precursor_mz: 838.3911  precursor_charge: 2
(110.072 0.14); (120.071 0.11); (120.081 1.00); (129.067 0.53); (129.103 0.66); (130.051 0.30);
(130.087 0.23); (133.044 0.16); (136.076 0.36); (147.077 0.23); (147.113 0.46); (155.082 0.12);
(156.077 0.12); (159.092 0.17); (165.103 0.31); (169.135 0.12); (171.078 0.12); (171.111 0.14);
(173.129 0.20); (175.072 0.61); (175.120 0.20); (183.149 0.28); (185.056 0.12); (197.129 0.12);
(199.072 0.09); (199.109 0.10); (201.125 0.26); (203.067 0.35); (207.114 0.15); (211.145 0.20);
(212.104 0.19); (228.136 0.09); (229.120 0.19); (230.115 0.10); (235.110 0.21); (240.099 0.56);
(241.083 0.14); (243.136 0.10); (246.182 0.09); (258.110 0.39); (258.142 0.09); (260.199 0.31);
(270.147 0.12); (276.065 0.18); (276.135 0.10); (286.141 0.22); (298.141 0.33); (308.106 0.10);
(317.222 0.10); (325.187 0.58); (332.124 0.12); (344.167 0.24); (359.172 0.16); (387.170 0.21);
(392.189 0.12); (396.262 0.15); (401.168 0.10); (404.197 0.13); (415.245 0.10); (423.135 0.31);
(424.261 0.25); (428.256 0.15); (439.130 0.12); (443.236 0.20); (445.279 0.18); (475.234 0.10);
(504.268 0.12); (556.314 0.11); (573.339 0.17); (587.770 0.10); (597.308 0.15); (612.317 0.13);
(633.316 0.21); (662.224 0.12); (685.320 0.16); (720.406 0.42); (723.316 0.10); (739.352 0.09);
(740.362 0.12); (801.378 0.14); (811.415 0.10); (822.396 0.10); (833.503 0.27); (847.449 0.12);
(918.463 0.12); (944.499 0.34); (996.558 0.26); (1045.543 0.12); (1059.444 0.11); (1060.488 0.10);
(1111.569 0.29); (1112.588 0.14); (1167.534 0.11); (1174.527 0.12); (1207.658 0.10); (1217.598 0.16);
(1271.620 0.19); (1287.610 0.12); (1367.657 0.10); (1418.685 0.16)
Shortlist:
- EQFC[Carbamidomethyl]DYLFQQAVK 0.90
Theoretical neutral mass: 1674.7712 Da
Precursor error: -2.1 ppm
Intensity explained: 34%
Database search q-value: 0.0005
Species: Homo sapiens
Observed mass: 1674.768 Da
Stretches of unproven order: E1-Q2, C4-D5, Y6-L7
Fragment assignments:
147.11,y1 +K
246.18,y2 +V
317.22,y3 +A
445.28,y4 +Q
573.34,y5 +Q
720.41,y6 +F
996.56,y8 +YL
1271.62,y10 +C[Carbamidomethyl]D
1418.69,y11 +F
258.11,b2 +EQ
129.10,y1-H2O
130.09,y1-NH3
428.26,y4-NH3
556.31,y5-NH3
240.10,b2-H2O
241.08,b2-NH3
387.17,b3-H2O
662.22,b5-H2O
230.12,a2
404.20,FQQ internal
423.14,FC[Carbamidomethyl]D internal
439.13,C[Carbamidomethyl]DY internal
475.23,FQQA internal
120.08,imm F
133.04,imm C(cam)
136.08,imm Y

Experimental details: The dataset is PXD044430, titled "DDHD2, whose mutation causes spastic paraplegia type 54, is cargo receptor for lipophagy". Sample organism: Homo sapiens. Sample conditions: strain: 293T; material: cell lysate; genotype: FLAG-DDHD2 overexpression; treatment: oleic acid; extract: anti-FLAG immunoprecipitation. Cleavage enzyme: trypsin. Fragmentation by HCD; spectra measured on Orbitrap Fusion Lumos.